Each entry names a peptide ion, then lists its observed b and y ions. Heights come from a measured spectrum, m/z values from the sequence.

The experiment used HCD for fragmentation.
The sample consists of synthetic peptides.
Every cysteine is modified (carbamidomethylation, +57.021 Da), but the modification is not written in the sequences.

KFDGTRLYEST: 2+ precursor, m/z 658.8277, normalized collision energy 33
```
120.066;16 y1
207.098;10 y2
276.171;20 b2
391.198;26 b3
491.261;3 b8(2+)
555.783;10 b9(2+)
594.780;1 y10(2+)
599.299;11 b10(2+)
705.368;2 b6
768.389;2 y6
869.436;4 y7
926.458;71 y8
981.515;2 b8
1041.485;100 y9
1110.558;4 b9
1188.553;66 y10
```

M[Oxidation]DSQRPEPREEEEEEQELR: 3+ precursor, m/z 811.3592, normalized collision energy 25
```
175.119;6 y1
263.070;1 b2
288.203;21 y2
417.246;1 y3
545.304;4 y4
557.259;2 b9(2+)
621.780;1 b10(2+)
634.261;2 b5
674.347;2 y5
686.302;2 b11(2+)
750.823;3 b12(2+)
786.860;100 y12(2+)
803.389;3 y6
815.344;2 b13(2+)
860.357;33 b7
879.865;3 b14(2+)
899.908;8 y14(2+)
932.432;3 y7
944.387;4 b15(2+)
1008.416;2 b16(2+)
1061.475;4 y8
1072.937;23 b17(2+)
1129.479;4 b18(2+)
1190.517;1 y9
1319.560;1 y10
```

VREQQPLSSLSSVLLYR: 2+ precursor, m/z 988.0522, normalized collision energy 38
```
175.119;82 y1
256.177;15 b2
338.182;16 y2
385.219;27 b3
451.266;13 y3
469.756;4 b8(2+)
513.272;29 b9(2+)
513.278;29 b4
564.350;13 y4
613.330;25 b11(2+)
641.337;42 b5
706.381;3 b13(2+)
750.451;5 y6
837.483;17 y7
851.473;12 b7
938.505;17 b8
938.518;17 y16(2+)
950.567;5 y8
1025.537;14 b9
1037.599;16 y9
1124.631;26 y10
1138.621;9 b10
1237.715;4 y11
1312.686;11 b12
1334.768;100 y12
1411.754;11 b13
1462.826;11 y13
1524.838;5 b14
1800.985;3 b16
```

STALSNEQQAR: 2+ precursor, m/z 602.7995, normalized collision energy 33
```
175.119;6 y1
189.087;7 b2
246.156;5 y2
260.124;15 b3
373.208;4 b4
374.215;5 y3
416.699;3 y7(2+)
460.240;2 b5
473.241;4 y8(2+)
502.273;14 y4
508.760;1 y9(2+)
631.316;17 y5
745.359;43 y6
832.391;100 y7
945.475;33 y8
1016.512;20 y9
```

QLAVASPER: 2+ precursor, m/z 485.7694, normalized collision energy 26
```
175.119;5 y1
242.150;20 b2
313.187;15 b3
329.680;3 y6(2+)
365.198;1 y7(2+)
401.214;15 y3
412.255;3 b4
421.740;1 y8(2+)
483.293;1 b5
488.246;38 y4
559.283;100 y5
658.352;35 y6
729.389;82 y7
842.473;6 y8
```

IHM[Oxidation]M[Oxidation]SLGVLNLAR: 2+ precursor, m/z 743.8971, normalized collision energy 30
```
175.119;26 y1
251.150;100 b2
398.186;20 b3
586.367;11 y5
618.826;10 y11(2+)
687.355;92 y12(2+)
742.457;43 y7
855.541;21 y8
942.573;30 y9
1089.609;26 y10
1236.644;35 y11
```

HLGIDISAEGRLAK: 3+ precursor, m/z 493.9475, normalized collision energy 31
```
147.113;50 y1
218.150;4 y2
251.150;46 b2
268.645;2 b5(2+)
272.682;3 y5(2+)
308.172;7 b3
331.234;6 y3
368.703;2 b7(2+)
372.722;11 y7(2+)
416.238;25 y8(2+)
421.256;11 b4
472.780;12 y9(2+)
530.293;8 y10(2+)
536.283;100 b5
544.357;37 y5
575.304;3 b11(2+)
615.346;27 y12(2+)
631.846;6 b12(2+)
649.367;32 b6
667.365;11 b13(2+)
671.888;12 y13(2+)
673.399;47 y6
736.399;11 b7
744.436;46 y7
831.468;55 y8
944.552;3 y9
1059.579;2 y10
```

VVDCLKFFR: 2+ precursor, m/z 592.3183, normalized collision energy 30
```
175.119;10 y1
199.144;22 b2
314.171;7 b3
322.187;7 y2
435.736;26 y6(2+)
469.256;27 y3
474.202;5 b4
493.250;61 y7(2+)
542.784;54 y8(2+)
587.286;3 b5
597.351;32 y4
710.435;18 y5
862.449;2 b7
870.465;22 y6
985.492;100 y7
1009.518;2 b8
1084.561;9 y8
```

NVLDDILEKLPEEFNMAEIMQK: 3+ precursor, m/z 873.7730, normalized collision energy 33
```
147.113;38 y1
214.119;93 b2
275.171;23 y2
327.203;28 b3
406.212;53 y3
442.230;6 b4
519.296;34 y4
557.257;23 b5
648.339;22 y5
670.341;13 b6
719.376;40 y6
733.836;15 y12(2+)
850.416;19 y7
854.426;7 y14(2+)
964.459;19 y8
1040.562;9 b9
1147.058;8 y19(2+)
1153.646;17 b10
1240.570;11 y10
1466.665;100 y12
```

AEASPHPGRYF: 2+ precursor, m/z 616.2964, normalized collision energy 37
```
166.086;21 y1
201.087;39 b2
272.124;12 b3
388.696;11 y6(2+)
437.222;8 y7(2+)
533.757;14 b10(2+)
639.325;100 y5
776.384;13 y6
873.437;46 y7
960.469;14 y8
1031.506;8 y9
```